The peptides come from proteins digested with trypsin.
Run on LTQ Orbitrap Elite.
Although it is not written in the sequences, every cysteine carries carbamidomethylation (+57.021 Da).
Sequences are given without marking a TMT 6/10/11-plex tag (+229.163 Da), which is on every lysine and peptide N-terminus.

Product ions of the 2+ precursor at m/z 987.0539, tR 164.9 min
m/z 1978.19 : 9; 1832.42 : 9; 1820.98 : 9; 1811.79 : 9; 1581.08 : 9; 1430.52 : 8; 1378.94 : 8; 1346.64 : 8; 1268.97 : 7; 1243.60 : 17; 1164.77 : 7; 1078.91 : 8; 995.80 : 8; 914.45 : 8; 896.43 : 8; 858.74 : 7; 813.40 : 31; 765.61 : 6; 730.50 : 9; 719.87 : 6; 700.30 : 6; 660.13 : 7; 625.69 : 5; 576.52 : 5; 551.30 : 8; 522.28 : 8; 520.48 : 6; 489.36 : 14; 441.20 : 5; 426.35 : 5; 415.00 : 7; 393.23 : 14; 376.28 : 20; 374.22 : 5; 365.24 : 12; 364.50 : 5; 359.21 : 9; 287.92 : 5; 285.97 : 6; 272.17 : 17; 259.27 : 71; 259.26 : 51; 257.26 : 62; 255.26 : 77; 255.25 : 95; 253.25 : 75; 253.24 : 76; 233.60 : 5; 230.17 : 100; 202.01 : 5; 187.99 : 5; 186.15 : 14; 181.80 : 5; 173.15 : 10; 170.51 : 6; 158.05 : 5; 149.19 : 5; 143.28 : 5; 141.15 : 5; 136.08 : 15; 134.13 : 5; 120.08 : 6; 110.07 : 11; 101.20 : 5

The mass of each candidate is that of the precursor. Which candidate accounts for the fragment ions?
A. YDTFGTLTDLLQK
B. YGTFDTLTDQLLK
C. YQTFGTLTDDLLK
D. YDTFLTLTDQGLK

Option B. Matched b and y ions by option: 6 for A, 8 for B, 3 for C and 3 for D.

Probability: 0.99
Fragment ions:
ion	m/z
tag ion	230.17
b5+	813.40
y1+	376.28
b9+	1243.60
imm. Y	136.08
y2+	489.36
b1+	393.23
a1+	365.24
y4+	730.50
b6-H2O+	896.43
b3+	551.30
b6+	914.45
imm. F	120.08